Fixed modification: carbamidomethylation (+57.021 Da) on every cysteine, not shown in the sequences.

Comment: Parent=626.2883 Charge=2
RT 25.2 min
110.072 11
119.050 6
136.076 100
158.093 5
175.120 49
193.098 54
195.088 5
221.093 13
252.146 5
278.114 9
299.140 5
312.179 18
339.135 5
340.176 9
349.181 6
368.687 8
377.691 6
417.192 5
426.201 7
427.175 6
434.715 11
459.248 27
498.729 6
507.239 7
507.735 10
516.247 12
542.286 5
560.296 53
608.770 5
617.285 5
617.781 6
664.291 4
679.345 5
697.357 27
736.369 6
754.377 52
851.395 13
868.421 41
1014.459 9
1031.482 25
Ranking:
1. GYYNGHTFHR (0.99)
Mods: none
Chemical formula: C57H74N18O15
Calculated monoisotopic mass: 1250.5581 Da
Precursor mass error: +3.1 ppm
Intensity explained: 93%
Cleavages seen: 8 of 9
Source protein: Peptidylprolyl isomerase domain and WD repeat-containing protein 1 (PPWD1, Q96BP3)
Position in protein: 526-535
Organism: Homo sapiens
Peak identities: 110.072 [H immonium], 136.076 [Y immonium], 158.093 [y1-17], 175.120 [y1], 193.098 [a2], 195.088 [internal-GH], 221.093 [b2], 278.114 [internal-YN], 312.179 [y2], 340.176 [y5-18^2], 349.181 [y5^2], 368.687 [y6-18^2], 377.691 [y6^2], 426.201 [y7-17^2], 434.715 [y7^2], 459.248 [y3], 507.239 [y8-18^2], 507.735 [y8-17^2], 516.247 [y8^2], 542.286 [y4-18], 560.296 [y4], 617.285 [p-18^2], 617.781 [p-17^2], 679.345 [y5-18], 697.357 [y5], 736.369 [y6-18], 754.377 [y6], 851.395 [y7-17], 868.421 [y7], 1014.459 [y8-17], 1031.482 [y8]

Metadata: The biological source of the sample is Homo sapiens. Fragmentation was done with HCD.